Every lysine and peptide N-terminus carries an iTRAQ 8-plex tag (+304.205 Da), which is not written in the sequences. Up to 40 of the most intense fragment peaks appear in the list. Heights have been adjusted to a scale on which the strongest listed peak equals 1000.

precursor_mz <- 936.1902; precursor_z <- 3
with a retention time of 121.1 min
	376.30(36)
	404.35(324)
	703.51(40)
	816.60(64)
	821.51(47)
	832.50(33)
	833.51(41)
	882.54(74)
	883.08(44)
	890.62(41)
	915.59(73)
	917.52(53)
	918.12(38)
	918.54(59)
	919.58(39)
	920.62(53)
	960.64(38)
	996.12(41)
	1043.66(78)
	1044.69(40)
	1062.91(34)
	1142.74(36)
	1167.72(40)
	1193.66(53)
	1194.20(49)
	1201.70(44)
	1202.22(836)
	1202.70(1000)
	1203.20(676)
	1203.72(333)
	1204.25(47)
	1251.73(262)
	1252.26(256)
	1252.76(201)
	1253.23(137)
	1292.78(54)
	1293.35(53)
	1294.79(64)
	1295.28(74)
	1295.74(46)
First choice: VPEEEKETNVQVLMVLGAGR
Confidence: 90%
Theoretical neutral mass: 2805.5520 Da
Precursor mass error: -1.1 ppm
Neutral mass: 2805.549 Da
Stretches of unproven order: P2-N9, M14-V15, L16-G17, A18-R20
Matched peaks:
ion	m/z
a1+	376.30
b1+	404.35
y7+	703.51
y8+	816.60
b10++	882.54
y9+	915.59
b12++	996.12
y10+	1043.66
y10+ M+1	1044.69
y11+	1142.74
b15++	1167.72
y19++	1202.22
b17++	1252.26

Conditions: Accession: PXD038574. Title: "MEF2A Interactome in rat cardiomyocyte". The material is from Rattus norvegicus. Enzyme: trypsin. Run on Orbitrap Fusion, fragmented with CID. Fragment tolerance: 0.5 m/z.